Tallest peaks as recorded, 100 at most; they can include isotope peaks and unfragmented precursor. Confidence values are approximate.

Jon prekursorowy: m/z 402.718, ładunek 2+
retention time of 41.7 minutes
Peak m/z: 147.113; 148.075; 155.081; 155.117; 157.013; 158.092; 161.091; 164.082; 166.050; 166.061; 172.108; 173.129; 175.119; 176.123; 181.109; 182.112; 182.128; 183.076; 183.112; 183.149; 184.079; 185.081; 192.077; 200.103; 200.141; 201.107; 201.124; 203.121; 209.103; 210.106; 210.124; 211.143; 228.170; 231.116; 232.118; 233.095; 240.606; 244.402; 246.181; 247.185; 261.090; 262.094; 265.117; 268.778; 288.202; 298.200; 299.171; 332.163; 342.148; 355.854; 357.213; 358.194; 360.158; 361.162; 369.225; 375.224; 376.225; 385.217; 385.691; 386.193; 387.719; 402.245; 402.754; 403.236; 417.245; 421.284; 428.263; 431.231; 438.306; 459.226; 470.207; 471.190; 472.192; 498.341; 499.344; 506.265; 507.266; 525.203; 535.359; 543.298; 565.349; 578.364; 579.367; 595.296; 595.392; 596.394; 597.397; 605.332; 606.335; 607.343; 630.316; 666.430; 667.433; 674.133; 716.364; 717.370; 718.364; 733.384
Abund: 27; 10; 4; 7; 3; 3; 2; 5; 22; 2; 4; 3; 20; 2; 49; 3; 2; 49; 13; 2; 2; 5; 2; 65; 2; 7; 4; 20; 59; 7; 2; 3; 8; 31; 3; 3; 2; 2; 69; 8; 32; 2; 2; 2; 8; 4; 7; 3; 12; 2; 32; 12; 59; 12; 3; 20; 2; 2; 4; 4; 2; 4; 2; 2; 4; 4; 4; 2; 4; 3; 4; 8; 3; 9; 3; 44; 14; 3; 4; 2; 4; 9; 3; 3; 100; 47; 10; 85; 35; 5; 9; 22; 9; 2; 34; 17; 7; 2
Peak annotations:
- 147.11: y1
- 172.11: a2
- 183.08: b2-NH3
- 184.08: b2-NH3 isotope
- 200.10: b2
- 201.11: b2 isotope
- 203.12: internal-VM-CO
- 228.17: y2-H2O
- 231.12: internal-VM
- 232.12: internal-VM isotope
- 233.10: internal-ME-CO
- 246.18: y2
- 247.19: y2 isotope
- 261.09: internal-ME
- 262.09: internal-ME isotope
- 299.17: b3
- 342.15: internal-VME-H2O
- 357.21: y3-H2O
- 358.19: y3-NH3
- 360.16: internal-VME
- 361.16: internal-VME isotope
- 375.22: y3
- 376.23: y3 isotope
- 459.23: internal-VMEV
- 506.27: y4
- 507.27: y4 isotope
- 605.33: y5
- 606.34: y5 isotope
- 607.34: y5 2nd isotope
- 716.36: y6-NH3
- 717.37: y6-NH3 isotope
- 733.38: y6
Plausible peptides:
#1 AQVMEVK, very strong
Mods: none | Share of listed intensity explained: 56% | Cleavages seen: 6 of 6 | Neutral mass: 803.421 Da

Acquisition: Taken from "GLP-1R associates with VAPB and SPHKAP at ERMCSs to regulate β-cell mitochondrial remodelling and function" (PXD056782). Derived from Rattus norvegicus. The peptides result from digestion with trypsin. MS/MS on Q Exactive, fragmentation by HCD.